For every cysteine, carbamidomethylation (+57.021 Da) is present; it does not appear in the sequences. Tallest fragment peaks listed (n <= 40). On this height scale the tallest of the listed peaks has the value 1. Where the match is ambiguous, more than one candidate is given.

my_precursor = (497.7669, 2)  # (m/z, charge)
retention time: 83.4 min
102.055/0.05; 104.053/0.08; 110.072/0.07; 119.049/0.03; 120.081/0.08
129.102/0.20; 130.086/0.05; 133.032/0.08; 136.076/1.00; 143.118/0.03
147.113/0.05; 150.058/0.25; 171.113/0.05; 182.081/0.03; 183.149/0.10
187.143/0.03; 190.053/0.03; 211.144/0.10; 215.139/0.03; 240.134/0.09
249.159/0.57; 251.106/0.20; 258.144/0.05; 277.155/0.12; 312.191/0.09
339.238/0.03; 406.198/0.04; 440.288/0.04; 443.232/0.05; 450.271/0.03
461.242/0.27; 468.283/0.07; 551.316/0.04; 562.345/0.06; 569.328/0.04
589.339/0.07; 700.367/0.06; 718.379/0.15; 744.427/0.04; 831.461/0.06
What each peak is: 150.058 = y1 +M, 251.106 = y2 +T, 461.242 = y4 +PI, 589.339 = y5 +K, 718.379 = y6 +E, 831.461 = y7 +L, 277.155 = b2 +YL, 406.198 = b3 +E, 744.427 = b6 +KPI, 443.232 = y4-H2O, 700.367 = y6-H2O, 249.159 = a2, 183.149 = int(PI-CO), 187.143 = int(IT-CO), 211.144 = int(PI), 215.139 = int(IT), 240.134 = int(EK-H2O), 258.144 = int(EK), 312.191 = int(PIT), 339.238 = int(KPI), 440.288 = int(KPIT), 468.283 = int(LEKP), 102.055 = imm. E, 104.053 = imm. M, 136.076 = imm. Y
Proposed peptide: YLEKPITM
Confidence: 99%
Modifications: none
Theoretical neutral mass: 993.5205 Da
Mass error: -1.3 ppm
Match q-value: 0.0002
Protein: Dihydrolipoyllysine-residue acetyltransferase component of pyruvate dehydrogenase complex, mitochondrial (DLAT, P10515)
Taxon: Homo sapiens
Observed mass: 993.519 Da

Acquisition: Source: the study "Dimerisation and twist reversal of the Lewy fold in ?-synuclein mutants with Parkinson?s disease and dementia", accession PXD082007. Material from Homo sapiens was analysed. Conditions of this sample: material: brain; extract: sarkosyl-insoluble fraction; method: label-free LC-MS/MS, Q Exactive Plus. Digestion was done with trypsin. How were the ions fragmented? By HCD.